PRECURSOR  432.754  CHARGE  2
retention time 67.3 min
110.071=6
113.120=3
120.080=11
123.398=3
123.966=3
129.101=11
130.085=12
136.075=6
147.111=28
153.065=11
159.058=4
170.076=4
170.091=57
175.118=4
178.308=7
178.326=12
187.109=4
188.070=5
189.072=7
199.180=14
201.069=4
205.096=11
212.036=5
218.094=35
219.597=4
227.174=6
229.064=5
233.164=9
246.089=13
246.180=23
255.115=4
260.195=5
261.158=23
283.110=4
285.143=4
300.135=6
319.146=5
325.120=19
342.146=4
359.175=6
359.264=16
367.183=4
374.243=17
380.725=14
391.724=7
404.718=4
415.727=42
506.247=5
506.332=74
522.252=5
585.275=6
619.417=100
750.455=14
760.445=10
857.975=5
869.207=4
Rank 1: NMLFLVK
Reliability: confident, 99%
Other candidates: none found
Chemical formula: C41H69N9O9S
Calculated monoisotopic mass: 863.4939 Da
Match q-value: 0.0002
Identified fragments: y1 147.11, y2 246.18, y3 359.26, y4 506.33, y5 619.42, y6 750.46, b2 246.09, b3 359.18, b4 506.25, y1-H2O 129.10, y1-NH3 130.09, b2-NH3 229.06, b3-NH3 342.15, a2 218.09, int(LF-CO) 233.16, int(LF) 261.16, int(LFL) 374.24, imm F 120.08

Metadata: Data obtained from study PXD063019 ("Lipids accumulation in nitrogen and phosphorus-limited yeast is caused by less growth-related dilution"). Species listed for the study: Yarrowia lipolytica and Rhodotorula toruloides. The sample: strain: IFO0880; material: cells; method: label-free data-dependent acquisition, Orbitrap Fusion Lumos. Proteolysis was carried out with trypsin. Fragmentation used: HCD.